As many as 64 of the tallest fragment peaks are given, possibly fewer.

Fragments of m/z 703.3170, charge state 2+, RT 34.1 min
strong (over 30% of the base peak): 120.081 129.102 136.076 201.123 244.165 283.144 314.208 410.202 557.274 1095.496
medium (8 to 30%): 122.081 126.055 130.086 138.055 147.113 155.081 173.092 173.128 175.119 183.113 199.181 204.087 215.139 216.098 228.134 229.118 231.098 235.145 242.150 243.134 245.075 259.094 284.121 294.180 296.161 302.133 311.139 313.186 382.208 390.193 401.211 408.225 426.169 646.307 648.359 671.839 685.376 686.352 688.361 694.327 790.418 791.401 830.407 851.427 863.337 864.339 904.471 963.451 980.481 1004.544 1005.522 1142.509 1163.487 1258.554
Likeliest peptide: FYDEYNQTTPK
Confidence: 99%
Backbone bonds with an ion: 7 of 10; Protein: Dolichyl-diphosphooligosaccharide--protein glycosyltransferase subunit DAD1 (DAD1, A0A2B4RIA5); Protein positions: 14-24; Order taken from the database: N6-T9
Ion assignments: {"imm. Y": 136.08, "a2": 283.14, "imm. F": 120.08, "y9": 1095.50, "y1-H2O": 129.10, "y2": 244.17, "y1": 147.11, "y7": 851.43, "y6": 688.36, "y10": 1258.55, "b2": 311.14, "y1-NH3": 130.09, "y8-NH3": 963.45, "b3": 426.17}

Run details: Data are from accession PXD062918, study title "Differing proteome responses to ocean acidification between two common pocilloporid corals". Sample from Stylophora pistillata. The enzyme used for digestion was trypsin. Dissociation method: HCD.